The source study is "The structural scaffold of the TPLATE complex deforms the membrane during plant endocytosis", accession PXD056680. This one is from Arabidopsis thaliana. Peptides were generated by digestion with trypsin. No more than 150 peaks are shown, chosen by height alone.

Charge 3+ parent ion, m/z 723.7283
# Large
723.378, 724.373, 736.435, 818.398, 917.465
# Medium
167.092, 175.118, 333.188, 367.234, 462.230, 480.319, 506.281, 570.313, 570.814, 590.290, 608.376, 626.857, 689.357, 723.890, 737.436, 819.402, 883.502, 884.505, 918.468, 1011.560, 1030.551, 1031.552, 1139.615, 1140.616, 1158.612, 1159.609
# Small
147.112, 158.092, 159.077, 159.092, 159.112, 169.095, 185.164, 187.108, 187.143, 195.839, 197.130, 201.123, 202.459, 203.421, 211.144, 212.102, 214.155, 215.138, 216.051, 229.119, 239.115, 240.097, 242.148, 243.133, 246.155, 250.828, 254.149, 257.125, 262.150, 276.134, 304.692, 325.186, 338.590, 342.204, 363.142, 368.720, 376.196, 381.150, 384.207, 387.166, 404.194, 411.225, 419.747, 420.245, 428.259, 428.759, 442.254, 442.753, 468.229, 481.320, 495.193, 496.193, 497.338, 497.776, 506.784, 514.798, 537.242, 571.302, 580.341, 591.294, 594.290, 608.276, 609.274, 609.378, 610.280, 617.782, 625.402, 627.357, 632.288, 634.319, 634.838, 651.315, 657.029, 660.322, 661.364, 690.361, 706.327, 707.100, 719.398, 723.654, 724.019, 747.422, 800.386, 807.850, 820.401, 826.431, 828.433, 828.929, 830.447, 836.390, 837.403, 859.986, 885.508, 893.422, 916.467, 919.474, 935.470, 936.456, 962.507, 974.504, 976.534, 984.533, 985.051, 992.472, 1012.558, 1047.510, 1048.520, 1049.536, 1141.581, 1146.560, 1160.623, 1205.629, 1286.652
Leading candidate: [Carbamidomethyl]-VPLLQQFQQLVEVQESAR
Conf.: tentative
Alternatives: none
Peak identities:
175.118: y(1)
246.155: y(2)
333.188: y(3)
462.230: y(4)
590.290: y(5)
689.357: y(6)
818.398: y(7)
917.465: y(8)
1030.551: y(9)
1158.612: y(10)
254.149: b(2)
367.234: b(3)
480.319: b(4)
608.376: b(5)
736.435: b(6)
883.502: b(7)
1011.560: b(8)
1139.615: b(9)
158.092: y(1)-NH3
800.386: y(7)-H2O
1141.581: y(10)-NH3
571.302: y(10)-NH3++
634.838: y(11)-H2O++
159.077: internal-SA
201.123: internal-VE-CO
211.144: internal-PL
214.155: internal-LQ-CO
229.119: internal-VE
242.148: internal-LQ
257.125: internal-QQ
276.134: internal-QF
342.204: internal-LVE
404.194: internal-QQF
580.341: internal-PLLQQ
481.320: b(4) 13C
591.294: y(5) 13C
609.378: b(5) 13C
690.361: y(6) 13C
737.436: b(6) 13C
819.402: y(7) 13C
820.401: y(7) 13C2
884.505: b(7) 13C
885.508: b(7) 13C2
918.468: y(8) 13C
919.474: y(8) 13C2
1012.558: b(8) 13C
1031.552: y(9) 13C
1140.616: b(9) 13C
1159.609: y(10) 13C